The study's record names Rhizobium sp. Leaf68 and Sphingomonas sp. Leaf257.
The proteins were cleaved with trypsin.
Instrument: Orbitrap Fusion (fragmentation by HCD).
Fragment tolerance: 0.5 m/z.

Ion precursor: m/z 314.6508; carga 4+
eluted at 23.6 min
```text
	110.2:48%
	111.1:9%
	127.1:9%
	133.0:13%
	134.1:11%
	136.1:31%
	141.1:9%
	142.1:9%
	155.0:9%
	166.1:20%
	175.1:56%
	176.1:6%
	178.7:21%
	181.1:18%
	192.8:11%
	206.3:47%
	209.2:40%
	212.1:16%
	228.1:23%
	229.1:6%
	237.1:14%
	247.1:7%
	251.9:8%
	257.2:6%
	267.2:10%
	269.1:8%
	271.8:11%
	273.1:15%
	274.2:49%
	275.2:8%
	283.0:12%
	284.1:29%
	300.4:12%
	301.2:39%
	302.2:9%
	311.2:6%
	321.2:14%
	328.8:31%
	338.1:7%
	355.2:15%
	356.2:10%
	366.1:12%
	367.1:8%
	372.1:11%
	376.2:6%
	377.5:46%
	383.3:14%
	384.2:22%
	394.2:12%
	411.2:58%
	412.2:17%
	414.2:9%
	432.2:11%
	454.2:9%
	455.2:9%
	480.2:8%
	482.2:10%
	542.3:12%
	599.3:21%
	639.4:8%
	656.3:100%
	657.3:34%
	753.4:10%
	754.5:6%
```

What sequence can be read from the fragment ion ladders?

Taking the precursor at m/z 314.6508 with its charge of 4+, we get a neutral mass of 1254.574 Da.

We read the y series from the C-terminus, starting from water plus a proton (19.018):
y1 175.1: +156.1 = R
y2 274.2: +99.1 = V
y3 411.2: +137.0 = H
y4 542.3: +131.1 = M
y5 599.3: +57.0 = G
y6 656.3: +57.0 = G
y7 753.4: +97.1 = P
Final y -> MH+: 502.2 = residues not identified by this step

So far the sequence reads [gap 502.2]PGGMHVR, with masses in place of the unread parts.

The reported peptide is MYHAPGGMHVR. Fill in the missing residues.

MYHA accounts for the 502.2 gap (calc. 502.200).
Peptide mass: 1254.575 Da (calculated).

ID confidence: very strong, 99%
What each peak is: 110.2 (H immonium) | 136.1 (Y immonium) | 175.1 (y(1)) | 206.3 (y(3)^2) | 257.2 (y(2)-NH3) | 267.2 (a(2)) | 271.8 (y(4)^2) | 274.2 (y(2)) | 300.4 (y(5)^2) | 328.8 (y(6)^2) | 377.5 (y(7)^2) | 394.2 (y(3)-NH3) | 411.2 (y(3)) | 412.2 (y(3) iso1) | 414.2 (b(3)-H2O or b(8)-H2O^2) | 432.2 (b(3)) | 542.3 (y(4)) | 599.3 (y(5)) | 656.3 (y(6)) | 657.3 (y(6) iso1) | 753.4 (y(7))